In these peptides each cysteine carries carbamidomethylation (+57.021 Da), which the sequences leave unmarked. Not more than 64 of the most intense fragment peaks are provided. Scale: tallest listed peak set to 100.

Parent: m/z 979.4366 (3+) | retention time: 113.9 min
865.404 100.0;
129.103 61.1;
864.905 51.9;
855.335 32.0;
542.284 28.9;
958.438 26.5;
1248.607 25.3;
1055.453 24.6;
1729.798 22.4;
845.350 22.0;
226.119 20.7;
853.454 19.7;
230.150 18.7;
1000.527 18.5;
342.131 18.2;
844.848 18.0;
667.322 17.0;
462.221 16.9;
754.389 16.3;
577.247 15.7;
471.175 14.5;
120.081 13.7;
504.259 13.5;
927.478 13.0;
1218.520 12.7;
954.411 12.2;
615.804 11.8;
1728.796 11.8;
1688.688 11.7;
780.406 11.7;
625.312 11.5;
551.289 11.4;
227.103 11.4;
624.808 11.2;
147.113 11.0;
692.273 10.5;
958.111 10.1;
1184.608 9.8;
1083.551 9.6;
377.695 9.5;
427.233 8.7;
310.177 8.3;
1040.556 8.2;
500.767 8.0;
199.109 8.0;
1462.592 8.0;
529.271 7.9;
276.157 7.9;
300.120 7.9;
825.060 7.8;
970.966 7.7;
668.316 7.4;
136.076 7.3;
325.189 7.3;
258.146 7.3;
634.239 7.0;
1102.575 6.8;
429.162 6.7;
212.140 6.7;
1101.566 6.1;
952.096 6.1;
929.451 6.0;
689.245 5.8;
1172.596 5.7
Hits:
* PQVTRGDVFTM(ox)PEDEYTVYDDGEEK | secure
Elemental formula: C126H186N30O49S; Precursor mass error: +5.9 ppm; Protein: Vitronectin (VTN, P04004); Position in protein: 60-84; Precursor neutral mass: 2935.288 Da; Order taken from the database: P1-Q2, T4-D7, P12-E13, D14-E15, G22-E23
Peak annotations: 120.081 -> F immonium, 129.103 -> y_1-H2O, 136.076 -> Y immonium, 147.113 -> y_1, 199.109 -> int(PE-CO), 226.119 -> b_2, 227.103 -> int(PE), 258.146 -> y_2-H2O, 276.157 -> y_2, 325.189 -> b_3, 342.131 -> int(PED), 377.695 -> b_7^2+, 427.233 -> b_8^2+, 462.221 -> y_4, 471.175 -> int(PEDE), 500.767 -> b_9^2+, 542.284 -> b_10-H2O^2+, 551.289 -> b_10^2+, 577.247 -> y_5, 615.804 -> b_11-H2O^2+, 624.808 -> b_11^2+, 625.312 -> b_11^2+ 13C, 634.239 -> int(PEDEY), 692.273 -> y_6, 754.389 -> b_7, 844.848 -> y_14^2+, 845.350 -> y_14^2+ 13C, 853.454 -> b_8, 855.335 -> y_7, 954.411 -> y_8, 1000.527 -> b_9, 1055.453 -> y_9, 1083.551 -> b_10-H2O, 1101.566 -> b_10, 1102.575 -> b_10 13C, 1184.608 -> b_11-CH4SO, 1218.520 -> y_10, 1248.607 -> b_11, 1462.592 -> y_12, 1688.688 -> y_14

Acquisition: In terms of species, the sample is from Homo sapiens. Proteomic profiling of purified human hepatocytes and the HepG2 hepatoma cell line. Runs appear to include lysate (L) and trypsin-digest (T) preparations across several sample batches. Recorded for this sample: method: Q Exactive, LC-MS/MS. Cleaved with trypsin. Fragmentation technique: HCD.